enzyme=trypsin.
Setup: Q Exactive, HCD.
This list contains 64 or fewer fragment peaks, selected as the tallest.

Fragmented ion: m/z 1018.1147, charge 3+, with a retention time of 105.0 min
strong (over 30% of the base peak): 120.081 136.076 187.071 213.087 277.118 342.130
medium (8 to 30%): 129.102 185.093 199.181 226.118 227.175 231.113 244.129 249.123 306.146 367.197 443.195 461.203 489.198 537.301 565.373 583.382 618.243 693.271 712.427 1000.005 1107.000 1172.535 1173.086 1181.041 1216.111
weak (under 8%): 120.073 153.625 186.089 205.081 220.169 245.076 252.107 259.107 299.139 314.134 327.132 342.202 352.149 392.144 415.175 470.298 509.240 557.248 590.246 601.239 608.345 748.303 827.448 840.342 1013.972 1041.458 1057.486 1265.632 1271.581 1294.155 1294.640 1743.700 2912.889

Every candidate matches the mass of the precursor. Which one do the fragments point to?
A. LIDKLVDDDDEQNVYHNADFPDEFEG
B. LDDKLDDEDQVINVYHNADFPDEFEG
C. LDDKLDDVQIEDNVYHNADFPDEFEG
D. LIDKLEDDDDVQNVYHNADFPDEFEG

(D)
Series b and y, matched ions: 11 for A, 6 for B, 6 for C and 13 for D.

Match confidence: 0.99
Peak identities: 120.081 imm. F, 342.130 int(PDE), 136.076 imm. Y, 187.071 y2-H2O, 213.087 int(PD), 277.118 int(EF), 249.123 int(EF-CO), 693.271 y6, 199.181 a2, 489.198 int(FPDE), 244.129 int(DK), 1172.535 b10, 712.427 b6, 583.382 b5, 1107.000 b19++, 618.243 int(PDEFE), 185.093 int(PD-CO), 565.373 b5-H2O, 227.175 b2, 245.076 int(ED), 827.448 b7, 470.298 b4, 392.144 int(DEF), 205.081 y2, 352.149 y3, 342.202 b3, 252.107 int(HN), 415.175 int(YHN), 186.089 int(NA), 1013.972 b17++, 259.107 int(EF-H2O), 840.342 y7